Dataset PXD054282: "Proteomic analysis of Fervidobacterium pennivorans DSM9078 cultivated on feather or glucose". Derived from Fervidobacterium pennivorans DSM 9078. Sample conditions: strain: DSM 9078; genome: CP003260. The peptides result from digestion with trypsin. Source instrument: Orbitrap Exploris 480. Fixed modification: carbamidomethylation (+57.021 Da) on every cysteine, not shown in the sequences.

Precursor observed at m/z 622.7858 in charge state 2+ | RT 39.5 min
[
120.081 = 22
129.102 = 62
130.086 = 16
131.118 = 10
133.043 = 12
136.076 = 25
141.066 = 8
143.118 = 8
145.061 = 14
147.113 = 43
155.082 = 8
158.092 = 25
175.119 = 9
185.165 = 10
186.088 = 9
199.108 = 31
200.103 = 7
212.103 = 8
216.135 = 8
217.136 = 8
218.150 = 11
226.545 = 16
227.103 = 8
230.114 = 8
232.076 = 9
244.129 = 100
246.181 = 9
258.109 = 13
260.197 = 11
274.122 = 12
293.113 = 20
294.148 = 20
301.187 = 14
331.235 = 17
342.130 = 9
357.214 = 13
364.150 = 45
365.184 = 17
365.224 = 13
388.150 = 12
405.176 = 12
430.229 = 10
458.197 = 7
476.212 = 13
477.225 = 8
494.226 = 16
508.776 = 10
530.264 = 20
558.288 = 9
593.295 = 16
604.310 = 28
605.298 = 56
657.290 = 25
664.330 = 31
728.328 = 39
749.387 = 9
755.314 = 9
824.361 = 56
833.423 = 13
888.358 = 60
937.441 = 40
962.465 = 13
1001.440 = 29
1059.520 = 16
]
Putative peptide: SGVLCAYEAM[Oxidation]K [firm]
Monoisotopic mass: 1243.5577 Da | Matched intensity: 57% | Backbone bonds with an ion: 9 of 10 | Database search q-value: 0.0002 | From protein: Theronine dehydrogenase-like Zn-dependent dehydrogenase (Ferpe_0540, H9UAY5) | Residues: 197-207 | Measured neutral mass: 1243.557 Da
Peak annotations:
[
120.081 = 22 "none"
129.102 = 62 "y1-H2O"
130.086 = 16 "y1-NH3"
131.118 = 10 "none"
133.043 = 12 "Imm-C(cam)"
136.076 = 25 "Imm-Y"
141.066 = 8 "none"
143.118 = 8 "none"
145.061 = 14 "b2"
147.113 = 43 "y1"
155.082 = 8 "none"
158.092 = 25 "none"
175.119 = 9 "none"
185.165 = 10 "none"
186.088 = 9 "none"
199.108 = 31 "none"
200.103 = 7 "none"
212.103 = 8 "none"
216.135 = 8 "a3"
217.136 = 8 "none"
218.150 = 11 "none"
226.545 = 16 "none"
227.103 = 8 "none"
230.114 = 8 "none"
232.076 = 9 "none"
244.129 = 100 "b3"
246.181 = 9 "none"
258.109 = 13 "none"
260.197 = 11 "none"
274.122 = 12 "none"
293.113 = 20 "none"
294.148 = 20 "y2"
301.187 = 14 "y3-CH4SO"
331.235 = 17 "none"
342.130 = 9 "none"
357.214 = 13 "b4"
364.150 = 45 "internal AYE"
365.184 = 17 "y3"
365.224 = 13 "none"
388.150 = 12 "none"
405.176 = 12 "none"
430.229 = 10 "y4-CH4SO"
458.197 = 7 "none"
476.212 = 13 "y4-H2O"
477.225 = 8 "none"
494.226 = 16 "y4"
508.776 = 10 "none"
530.264 = 20 "none"
558.288 = 9 "none"
593.295 = 16 "y5-CH4SO"
604.310 = 28 "none"
605.298 = 56 "none"
657.290 = 25 "y5"
664.330 = 31 "y6-CH4SO"
728.328 = 39 "y6"
749.387 = 9 "none"
755.314 = 9 "none"
824.361 = 56 "y7-CH4SO"
833.423 = 13 "none"
888.358 = 60 "y7"
937.441 = 40 "y8-CH4SO"
962.465 = 13 "none"
1001.440 = 29 "y8"
1059.520 = 16 "none"
]